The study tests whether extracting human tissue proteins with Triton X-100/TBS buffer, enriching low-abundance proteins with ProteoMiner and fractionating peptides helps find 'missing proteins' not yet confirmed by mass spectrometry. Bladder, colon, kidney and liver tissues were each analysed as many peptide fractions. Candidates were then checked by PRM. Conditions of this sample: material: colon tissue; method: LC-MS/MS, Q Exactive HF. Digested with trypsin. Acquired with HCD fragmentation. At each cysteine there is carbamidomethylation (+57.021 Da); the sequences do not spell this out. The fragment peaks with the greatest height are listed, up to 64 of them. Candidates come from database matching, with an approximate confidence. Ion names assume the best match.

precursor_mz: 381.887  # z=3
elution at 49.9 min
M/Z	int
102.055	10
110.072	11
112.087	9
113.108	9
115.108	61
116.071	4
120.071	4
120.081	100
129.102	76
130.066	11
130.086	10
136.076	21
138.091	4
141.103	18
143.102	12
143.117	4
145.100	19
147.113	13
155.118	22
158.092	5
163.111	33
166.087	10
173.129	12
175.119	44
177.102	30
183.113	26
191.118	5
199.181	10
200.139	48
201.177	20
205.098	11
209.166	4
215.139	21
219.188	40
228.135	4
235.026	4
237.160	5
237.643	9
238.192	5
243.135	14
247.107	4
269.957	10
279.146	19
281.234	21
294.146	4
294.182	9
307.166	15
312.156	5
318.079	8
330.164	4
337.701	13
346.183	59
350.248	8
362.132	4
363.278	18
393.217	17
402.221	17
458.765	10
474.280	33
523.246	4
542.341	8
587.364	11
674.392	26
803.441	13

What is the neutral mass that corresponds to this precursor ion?
The calculation (m/z − 1.00728) × 3 returns 1142.639 Da.

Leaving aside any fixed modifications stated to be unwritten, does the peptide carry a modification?
Modifications to report: none.

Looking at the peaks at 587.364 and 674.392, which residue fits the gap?
gap=87.028; residue=serine (S); residue mass=87.032

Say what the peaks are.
{"y1": 175.119, "y3": 346.183, "y4": 474.280, "y4++": 237.643, "y5": 587.364, "y5++": 294.182, "y6": 674.392, "y6++": 337.701, "y7": 803.441, "y7++": 402.221, "y8++": 458.765, "b2": 228.135, "y1-NH3": 158.092, "y7-H2O++": 393.217, "a2": 200.139, "LES-H2O internal": 312.156, "LES internal": 330.164, "Imm-E": 102.055, "Imm-R-NH3": 112.087}

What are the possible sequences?
NLLESLKGNR
Chance of being right: 99%
Other candidates: none in contention